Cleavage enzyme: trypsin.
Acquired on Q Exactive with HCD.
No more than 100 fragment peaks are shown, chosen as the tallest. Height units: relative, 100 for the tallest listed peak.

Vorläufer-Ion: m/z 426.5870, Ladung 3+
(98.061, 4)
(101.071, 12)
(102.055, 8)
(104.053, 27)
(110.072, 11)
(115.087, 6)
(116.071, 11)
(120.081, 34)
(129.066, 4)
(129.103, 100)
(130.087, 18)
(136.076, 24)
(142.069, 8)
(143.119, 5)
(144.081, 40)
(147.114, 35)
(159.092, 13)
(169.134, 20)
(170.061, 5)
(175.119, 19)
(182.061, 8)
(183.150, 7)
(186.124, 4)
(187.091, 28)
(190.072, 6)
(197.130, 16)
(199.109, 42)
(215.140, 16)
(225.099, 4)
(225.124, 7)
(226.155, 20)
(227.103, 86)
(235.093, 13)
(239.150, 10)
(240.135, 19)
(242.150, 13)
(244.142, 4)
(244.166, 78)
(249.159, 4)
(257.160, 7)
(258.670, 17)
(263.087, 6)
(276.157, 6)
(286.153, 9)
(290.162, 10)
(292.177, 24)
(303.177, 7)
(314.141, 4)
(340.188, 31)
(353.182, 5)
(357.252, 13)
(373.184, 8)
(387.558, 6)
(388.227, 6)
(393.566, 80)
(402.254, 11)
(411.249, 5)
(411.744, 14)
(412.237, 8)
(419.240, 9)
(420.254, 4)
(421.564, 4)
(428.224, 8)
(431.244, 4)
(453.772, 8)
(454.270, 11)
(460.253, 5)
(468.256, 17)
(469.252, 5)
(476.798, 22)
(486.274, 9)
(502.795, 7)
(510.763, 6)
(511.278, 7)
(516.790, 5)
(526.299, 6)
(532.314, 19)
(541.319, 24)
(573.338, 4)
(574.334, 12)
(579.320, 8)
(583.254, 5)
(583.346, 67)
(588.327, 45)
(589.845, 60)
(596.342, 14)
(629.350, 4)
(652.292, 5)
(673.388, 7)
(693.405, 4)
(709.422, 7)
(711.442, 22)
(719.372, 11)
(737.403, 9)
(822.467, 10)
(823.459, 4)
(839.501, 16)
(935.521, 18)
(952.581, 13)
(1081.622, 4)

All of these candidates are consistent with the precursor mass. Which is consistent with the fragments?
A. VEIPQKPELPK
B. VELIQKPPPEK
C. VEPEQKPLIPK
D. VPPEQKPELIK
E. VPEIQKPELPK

The answer is E. Matched b and y ion counts: 9 for A, 7 for B, 6 for C, 6 for D and 14 for E.

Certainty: 99%
Peak assignments: Imm-Q 101.071; Imm-E 102.055; y1-H2O 129.103; y1-NH3 130.087; y1 147.114; a2 169.134; b2 197.130; y2-H2O 226.155; y2 244.166; y5++ 292.177; PEI internal 340.188; y3 357.252; b7-NH3++ 388.227; y10+++ 393.566; y7-H2O++ 411.249; y7-NH3++ 411.744; y7++ 420.254; y8++ 476.798; y9-H2O++ 532.314; y9++ 541.319; y5 583.346; y10++ 589.845; PEIQK internal 596.342; y6 711.442; y7-NH3 822.467; y7 839.501; y8 952.581; y9 1081.622